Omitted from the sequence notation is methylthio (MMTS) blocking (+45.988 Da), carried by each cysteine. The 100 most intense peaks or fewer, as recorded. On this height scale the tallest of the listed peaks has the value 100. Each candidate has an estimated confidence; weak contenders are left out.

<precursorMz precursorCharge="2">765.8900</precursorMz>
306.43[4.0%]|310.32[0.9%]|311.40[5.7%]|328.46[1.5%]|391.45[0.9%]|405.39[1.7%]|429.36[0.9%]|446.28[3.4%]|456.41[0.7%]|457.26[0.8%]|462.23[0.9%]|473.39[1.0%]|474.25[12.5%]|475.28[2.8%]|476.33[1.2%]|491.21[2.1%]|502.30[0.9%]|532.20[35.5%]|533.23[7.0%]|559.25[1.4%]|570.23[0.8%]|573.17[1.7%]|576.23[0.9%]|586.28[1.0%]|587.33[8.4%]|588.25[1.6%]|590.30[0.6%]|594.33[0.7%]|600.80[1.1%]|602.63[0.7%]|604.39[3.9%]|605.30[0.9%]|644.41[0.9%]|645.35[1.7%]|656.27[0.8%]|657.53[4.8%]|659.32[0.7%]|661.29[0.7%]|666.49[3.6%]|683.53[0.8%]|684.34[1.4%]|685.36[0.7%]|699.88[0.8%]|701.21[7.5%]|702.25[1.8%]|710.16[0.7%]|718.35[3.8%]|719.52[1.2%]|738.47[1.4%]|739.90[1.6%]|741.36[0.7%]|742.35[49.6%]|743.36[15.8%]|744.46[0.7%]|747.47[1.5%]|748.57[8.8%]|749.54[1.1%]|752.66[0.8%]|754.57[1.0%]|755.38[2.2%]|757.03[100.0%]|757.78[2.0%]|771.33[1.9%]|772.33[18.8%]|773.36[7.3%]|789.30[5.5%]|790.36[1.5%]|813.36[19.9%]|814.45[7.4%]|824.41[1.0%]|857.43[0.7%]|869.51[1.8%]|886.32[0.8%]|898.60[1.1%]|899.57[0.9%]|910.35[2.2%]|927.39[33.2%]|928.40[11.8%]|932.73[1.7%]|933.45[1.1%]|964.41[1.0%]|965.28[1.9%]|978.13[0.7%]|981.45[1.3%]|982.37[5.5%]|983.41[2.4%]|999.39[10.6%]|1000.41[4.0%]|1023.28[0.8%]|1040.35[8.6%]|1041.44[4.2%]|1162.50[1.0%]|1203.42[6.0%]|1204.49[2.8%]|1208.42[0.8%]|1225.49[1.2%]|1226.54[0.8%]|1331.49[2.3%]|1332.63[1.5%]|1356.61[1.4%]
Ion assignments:
ion	m/z
y4	532.20
y6	742.35
y7	813.36
y8	927.39
y9	1040.35
y10	1203.42
y11	1331.49
y11++	666.49
b4	491.21
b6	718.35
b7	789.30
b9	999.39
y8-NH3	910.35
b4-NH3	474.25
b5-NH3	587.33
b6-NH3	701.21
b7-NH3	772.33
b9-NH3	982.37
precursor-H2O++	757.03
b4-NH3 M+1	475.28
y4 M+1	533.23
b5-NH3 M+1	588.25
b6-NH3 M+1	702.25
b6 M+1	719.52
y6 M+1	743.36
b7-NH3 M+1	773.36
b7 M+1	790.36
y7 M+1	814.45
y8 M+1	928.40
b9-NH3 M+1	983.41
b9 M+1	1000.41
y9 M+1	1041.44
y10 M+1	1204.49
y11 M+1	1332.63
Best hit: QAQYLNAPLPEMR - secure
Molecular formula: C67H107N19O20S; Theoretical neutral mass: 1529.7660 Da; Explained intensity: 81%; Protein match: Uncharacterized protein (BEMITA_LOCUS10393, A0A9P0F720); Protein positions: 200-212; Taxon: Bemisia tabaci; Residues the ladder does not order: Q1-A2, P8-L9, P10-R13

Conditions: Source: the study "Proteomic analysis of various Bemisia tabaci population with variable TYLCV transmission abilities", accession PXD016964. The sample was taken from Bemisia tabaci. Conditions of this sample: material: whole adult insects; medium: cotton seedlings. Protease: trypsin. Instrument | LTQ Orbitrap Velos. Fragment tolerance: 0.5 m/z.